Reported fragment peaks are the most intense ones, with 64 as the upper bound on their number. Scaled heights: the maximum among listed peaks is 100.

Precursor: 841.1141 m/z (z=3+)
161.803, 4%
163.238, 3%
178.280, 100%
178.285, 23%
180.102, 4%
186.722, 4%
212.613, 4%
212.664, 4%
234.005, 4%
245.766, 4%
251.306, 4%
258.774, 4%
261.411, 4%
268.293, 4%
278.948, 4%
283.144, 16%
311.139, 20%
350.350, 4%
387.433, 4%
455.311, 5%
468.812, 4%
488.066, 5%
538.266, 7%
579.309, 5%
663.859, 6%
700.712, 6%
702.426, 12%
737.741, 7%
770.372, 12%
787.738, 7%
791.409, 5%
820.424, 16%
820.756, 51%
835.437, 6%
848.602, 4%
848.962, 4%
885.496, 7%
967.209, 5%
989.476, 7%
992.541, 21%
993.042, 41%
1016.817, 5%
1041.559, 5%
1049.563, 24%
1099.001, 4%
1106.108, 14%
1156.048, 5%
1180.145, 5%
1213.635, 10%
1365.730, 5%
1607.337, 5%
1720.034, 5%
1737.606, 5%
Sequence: YFINPTGRFVIGGPQGDAGLTGRK
Conf.: 0.90
Molecular formula: C114H177N33O32
Monoisotopic mass: 2520.3237 Da
Protein: S-adenosylmethionine synthase (metK, P54419)
Taxon: Bacillus subtilis
Fragment matches:
702.43 y7
1213.64 y13
663.86 y14^2
992.54 y20^2
1049.56 y21^2
1106.11 y22^2
737.74 y22^3
311.14 b2
538.27 b4
1365.73 b12
283.14 a2
835.44 prec-NH3^3
993.04 y20^2 M+1

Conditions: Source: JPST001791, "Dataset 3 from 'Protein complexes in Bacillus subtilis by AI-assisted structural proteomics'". Organism(s): Bacillus subtilis subsp. subtilis str. 168. Experimental condition: strain: 168; material: cells, soluble proteome; treatment: in-cell crosslinking with DSSO; extract: crosslinked peptides enriched by cation exchange and size exclusion chromatography. Digestion was done with trypsin. Measurements were performed with Orbitrap Fusion Lumos as the instrument.